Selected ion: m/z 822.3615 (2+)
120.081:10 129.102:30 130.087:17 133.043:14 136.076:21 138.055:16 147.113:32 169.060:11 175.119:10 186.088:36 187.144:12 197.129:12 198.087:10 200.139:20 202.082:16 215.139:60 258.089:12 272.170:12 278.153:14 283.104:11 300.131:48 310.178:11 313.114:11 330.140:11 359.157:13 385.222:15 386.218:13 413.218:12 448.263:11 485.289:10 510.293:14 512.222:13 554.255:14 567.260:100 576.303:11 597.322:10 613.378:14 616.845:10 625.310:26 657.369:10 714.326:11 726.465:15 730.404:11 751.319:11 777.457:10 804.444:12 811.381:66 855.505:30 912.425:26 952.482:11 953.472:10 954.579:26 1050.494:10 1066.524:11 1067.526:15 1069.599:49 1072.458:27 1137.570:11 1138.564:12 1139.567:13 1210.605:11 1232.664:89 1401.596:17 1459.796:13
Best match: EISNQC(cam)TPFPC(cam)YK [99%]
Precursor error: -2.1 ppm
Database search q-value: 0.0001
Protein: Vitamin K-dependent protein S (pros1, A0A8C4EA58)
Position in protein: 116-128
Neutral mass: 1642.708 Da
Order taken from the database: E1-I2, S3-Q5, P10-C11
Peak labels:
120.081 10 immonium F
129.102 30 y1-H2O
130.087 17 y1-NH3
133.043 14 immonium C(cam)
136.076 21 immonium Y
138.055 16 ?
147.113 32 y1
169.060 11 ?
175.119 10 ?
186.088 36 ?
187.144 12 ?
197.129 12 ?
198.087 10 ?
200.139 20 ?
202.082 16 ?
215.139 60 a2
258.089 12 ?
272.170 12 ?
278.153 14 ?
283.104 11 ?
300.131 48 ?
310.178 11 y2
313.114 11 ?
330.140 11 int(SNQ)
359.157 13 ?
385.222 15 ?
386.218 13 ?
413.218 12 ?
448.263 11 ?
485.289 10 ?
510.293 14 ?
512.222 13 ?
554.255 14 b5-H2O
567.260 100 y4
576.303 11 ?
597.322 10 ?
613.378 14 ?
616.845 10 ?
625.310 26 ?
657.369 10 ?
714.326 11 y5
726.465 15 ?
730.404 11 ?
751.319 11 ?
777.457 10 ?
804.444 12 ?
811.381 66 y6
855.505 30 ?
912.425 26 y7
952.482 11 ?
953.472 10 ?
954.579 26 ?
1050.494 10 ?
1066.524 11 ?
1067.526 15 ?
1069.599 49 ?
1072.458 27 y8
1137.570 11 ?
1138.564 12 ?
1139.567 13 ?
1210.605 11 ?
1232.664 89 ?
1401.596 17 y11
1459.796 13 ?

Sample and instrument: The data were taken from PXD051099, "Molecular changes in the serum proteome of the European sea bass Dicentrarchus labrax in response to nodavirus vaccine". Sample: Dicentrarchus labrax. Experimental condition: material: blood serum. Digest: trypsin. Acquisition was done on Orbitrap Exploris 480.